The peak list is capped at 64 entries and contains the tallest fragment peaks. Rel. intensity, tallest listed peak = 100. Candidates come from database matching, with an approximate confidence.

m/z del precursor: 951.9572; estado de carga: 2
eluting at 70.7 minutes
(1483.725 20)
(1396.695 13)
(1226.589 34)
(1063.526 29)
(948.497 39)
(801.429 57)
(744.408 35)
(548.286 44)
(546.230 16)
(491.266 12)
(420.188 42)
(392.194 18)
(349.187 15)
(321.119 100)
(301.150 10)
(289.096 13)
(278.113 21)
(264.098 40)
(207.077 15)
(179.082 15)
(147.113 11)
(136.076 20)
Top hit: (carb)-YGGVSGLYDFGPVGC(cam)ALK (confident)
Elemental formula: C86H127N21O26S
Calculated mass: 1901.8982 Da
Precursor error: +0.9 ppm
Explained intensity: 94%
Bonds covered: 13 of 17
Precursor neutral mass: 1901.900 Da
Residues whose order the peaks leave open: G6-L7, P12-V13, C15-L17
Peaks accounted for: 147.113 -> y1; 491.266 -> y4; 548.286 -> y5; 744.408 -> y7; 801.429 -> y8; 948.497 -> y9; 1063.526 -> y10; 1226.589 -> y11; 1396.695 -> y13; 1483.725 -> y14; 207.077 -> b1; 264.098 -> b2; 321.119 -> b3; 420.188 -> b4; 546.230 -> b6-H2O; 179.082 -> a1; 392.194 -> a4; 289.096 -> GC(cam)A internal; 301.150 -> GGVS internal; 136.076 -> immonium Y

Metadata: Taxon: Homo sapiens. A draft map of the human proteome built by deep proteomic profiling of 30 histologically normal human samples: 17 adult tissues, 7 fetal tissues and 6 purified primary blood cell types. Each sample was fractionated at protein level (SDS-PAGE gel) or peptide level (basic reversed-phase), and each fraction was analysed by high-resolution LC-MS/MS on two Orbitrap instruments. Fragmentation type: HCD.